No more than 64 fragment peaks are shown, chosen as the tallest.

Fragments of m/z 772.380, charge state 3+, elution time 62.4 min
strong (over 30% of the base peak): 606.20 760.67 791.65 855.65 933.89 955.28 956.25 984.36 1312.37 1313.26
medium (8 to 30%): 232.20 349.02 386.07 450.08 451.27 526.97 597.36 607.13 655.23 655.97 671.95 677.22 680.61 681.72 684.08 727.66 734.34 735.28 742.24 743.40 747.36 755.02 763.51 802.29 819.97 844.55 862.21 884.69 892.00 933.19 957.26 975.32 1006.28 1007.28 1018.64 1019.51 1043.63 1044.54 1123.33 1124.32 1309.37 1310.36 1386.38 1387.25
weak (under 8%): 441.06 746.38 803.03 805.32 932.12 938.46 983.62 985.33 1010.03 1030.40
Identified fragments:
m/z 349.02: y3 +SSR
m/z 450.08: y4 +T
m/z 606.20: y6 +GV
m/z 677.22: y7 +A
m/z 734.34: y8 +G
m/z 805.32: y9 +A
m/z 862.21: y10 +G
m/z 1006.28: y12 +GS
m/z 680.61: y15(2+) +PAW
m/z 955.28: b7
m/z 1123.33: b9 +PA
m/z 1309.37: b10 +W
m/z 655.23: b10(2+)
m/z 791.65: b14(2+)
m/z 819.97: b15(2+) +G
m/z 855.65: b16(2+) +A
m/z 933.89: b18(2+) +GV
m/z 984.36: b19(2+) +T
m/z 451.27: y4 iso1
m/z 735.28: y8 iso1
Interpretation: [+229.1629]-PAQQDGEPAWGSGAGAGVTSSR, probability 0.90
Modified residues: a TMT 6/10/11-plex tag on the N-terminus | Molecular formula: C94[13C]4H152N29[15N]O35 | Monoisotopic mass: 2314.1141 Da | Intensity explained: 40% | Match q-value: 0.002 | Protein match: Reticulon-1 (Rtn1, Q8K0T0) | Location: 40-61 | Order taken from the database: P1-E7, P8-A9, G11-S12, G17-V18, S20-R22

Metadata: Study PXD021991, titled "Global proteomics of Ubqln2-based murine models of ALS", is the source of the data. Organisms in this study: Homo sapiens and Mus musculus. Urea lysis, reduction/alkylation, methanol-chloroform precipitation, LysC/trypsin digestion, TMT10-plex labelling, basic-pH reversed-phase fractionation (12 fractions), nanoLC C18 with SPS-MS3 on an Orbitrap Fusion. Digest: trypsin. Ion dissociation was performed by CID. Fragment tolerance: 0.5 m/z.